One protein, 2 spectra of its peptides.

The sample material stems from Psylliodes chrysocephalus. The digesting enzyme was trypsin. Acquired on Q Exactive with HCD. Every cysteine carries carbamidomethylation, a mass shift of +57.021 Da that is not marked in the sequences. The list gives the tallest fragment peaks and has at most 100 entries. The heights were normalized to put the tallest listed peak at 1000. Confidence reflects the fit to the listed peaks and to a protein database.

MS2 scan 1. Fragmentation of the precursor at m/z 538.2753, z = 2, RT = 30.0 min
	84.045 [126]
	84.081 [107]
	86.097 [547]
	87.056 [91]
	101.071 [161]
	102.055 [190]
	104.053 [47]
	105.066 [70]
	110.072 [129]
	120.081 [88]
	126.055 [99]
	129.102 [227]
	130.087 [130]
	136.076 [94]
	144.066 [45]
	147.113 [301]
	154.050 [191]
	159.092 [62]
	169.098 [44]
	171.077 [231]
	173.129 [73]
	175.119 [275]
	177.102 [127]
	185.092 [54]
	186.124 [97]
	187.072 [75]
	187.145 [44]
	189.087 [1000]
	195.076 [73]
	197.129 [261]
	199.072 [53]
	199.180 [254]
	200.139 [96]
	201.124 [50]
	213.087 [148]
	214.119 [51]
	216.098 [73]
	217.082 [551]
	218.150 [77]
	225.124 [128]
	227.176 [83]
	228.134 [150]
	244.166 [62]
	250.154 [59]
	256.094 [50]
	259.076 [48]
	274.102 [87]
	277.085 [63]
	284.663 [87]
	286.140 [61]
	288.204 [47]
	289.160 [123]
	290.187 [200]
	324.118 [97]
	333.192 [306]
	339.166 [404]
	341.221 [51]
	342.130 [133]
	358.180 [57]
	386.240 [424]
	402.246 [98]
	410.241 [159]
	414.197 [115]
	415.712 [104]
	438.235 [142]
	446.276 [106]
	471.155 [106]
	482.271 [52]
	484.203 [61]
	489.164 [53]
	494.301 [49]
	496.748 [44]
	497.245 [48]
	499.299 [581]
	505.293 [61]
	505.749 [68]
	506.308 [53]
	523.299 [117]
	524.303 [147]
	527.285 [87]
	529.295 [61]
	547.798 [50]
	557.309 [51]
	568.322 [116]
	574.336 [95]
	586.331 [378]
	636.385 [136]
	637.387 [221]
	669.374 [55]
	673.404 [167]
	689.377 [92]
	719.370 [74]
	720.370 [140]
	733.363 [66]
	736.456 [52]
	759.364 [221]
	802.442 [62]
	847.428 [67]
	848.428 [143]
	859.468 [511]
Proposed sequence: SQ[Deamidated]GEVQIWK [98%]
Fragment assignments: {"a2": 189.087, "b2": 217.082, "imm L/I": 86.097, "y7": 859.468, "y2": 333.192, "y1": 147.113, "y1-H2O": 129.102, "imm E": 102.055, "y5": 673.404, "imm Q": 101.071, "y1-NH3": 130.087, "imm E-H2O": 84.045, "int(GEVQ)": 414.197, "imm K-NH3": 84.081, "y3": 446.276, "y4": 574.336, "b3": 274.102, "imm W": 159.092, "y6": 802.442, "int(GEV)": 286.140, "b5-H2O": 484.203, "b2-H2O": 199.072, "y4-NH3": 557.309, "int(VQI)": 341.221, "b3-H2O": 256.094}

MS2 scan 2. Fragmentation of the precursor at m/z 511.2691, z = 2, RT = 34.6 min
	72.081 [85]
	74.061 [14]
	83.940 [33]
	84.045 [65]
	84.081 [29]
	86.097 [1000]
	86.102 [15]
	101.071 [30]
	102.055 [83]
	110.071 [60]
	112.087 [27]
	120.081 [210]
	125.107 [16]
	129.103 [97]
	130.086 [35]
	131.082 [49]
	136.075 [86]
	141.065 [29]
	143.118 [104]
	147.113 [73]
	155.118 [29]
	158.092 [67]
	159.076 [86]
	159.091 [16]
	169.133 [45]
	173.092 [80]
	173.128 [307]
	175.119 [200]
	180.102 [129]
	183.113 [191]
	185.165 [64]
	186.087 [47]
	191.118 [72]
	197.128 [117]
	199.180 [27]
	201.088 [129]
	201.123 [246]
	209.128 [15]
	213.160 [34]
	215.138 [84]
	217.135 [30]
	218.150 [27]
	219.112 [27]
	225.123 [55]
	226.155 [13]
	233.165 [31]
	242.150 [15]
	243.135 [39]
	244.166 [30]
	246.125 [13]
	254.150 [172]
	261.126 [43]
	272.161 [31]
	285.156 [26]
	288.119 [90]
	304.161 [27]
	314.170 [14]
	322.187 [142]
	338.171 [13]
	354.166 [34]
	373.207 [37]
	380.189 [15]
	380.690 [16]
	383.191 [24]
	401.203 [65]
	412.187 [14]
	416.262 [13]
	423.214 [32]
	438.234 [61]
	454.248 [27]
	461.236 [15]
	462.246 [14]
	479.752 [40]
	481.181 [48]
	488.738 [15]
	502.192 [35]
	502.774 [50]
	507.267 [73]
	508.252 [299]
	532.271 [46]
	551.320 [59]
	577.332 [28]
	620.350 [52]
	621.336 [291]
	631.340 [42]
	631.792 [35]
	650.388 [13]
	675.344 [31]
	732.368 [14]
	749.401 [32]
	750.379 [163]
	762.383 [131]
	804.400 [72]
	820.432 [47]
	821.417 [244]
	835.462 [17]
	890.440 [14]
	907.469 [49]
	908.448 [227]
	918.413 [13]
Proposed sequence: LSAELGQ[Deamidated]FR [98%]
Fragment assignments: {"imm L/I": 86.097, "a2": 173.128, "y4": 508.252, "y5": 621.336, "b2": 201.123, "y7": 821.417, "y8": 908.448, "imm F": 120.081, "y1": 175.119, "b2-H2O": 183.113, "b3-H2O": 254.150, "y6": 750.379, "y2": 322.187, "int(AE)": 201.088, "int(SAE)": 288.119, "int(SA)": 159.076, "int(EL-CO)": 215.138, "imm E": 102.055, "int(AE-CO)": 173.092, "y1-NH3": 158.092, "b4": 401.203, "imm E-H2O": 84.045, "int(EL-H2O)": 225.123, "int(SA-CO)": 131.082, "int(EL)": 243.135, "a4": 373.207, "b3": 272.161, "a3": 244.166, "int(SA-H2O)": 141.065, "imm R-NH3": 112.087, "b4-H2O": 383.191, "int(AEL)": 314.170, "y6-H2O": 732.368, "y8-H2O": 890.440}

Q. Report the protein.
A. Paramyosin (PSYICH_LOCUS13448, A0A9P0GES1).

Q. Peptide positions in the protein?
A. SQGEVQIWK (292-300), LSAELGQFR (489-497).

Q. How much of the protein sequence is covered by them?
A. Sequence coverage: 18/878 residues, 2%.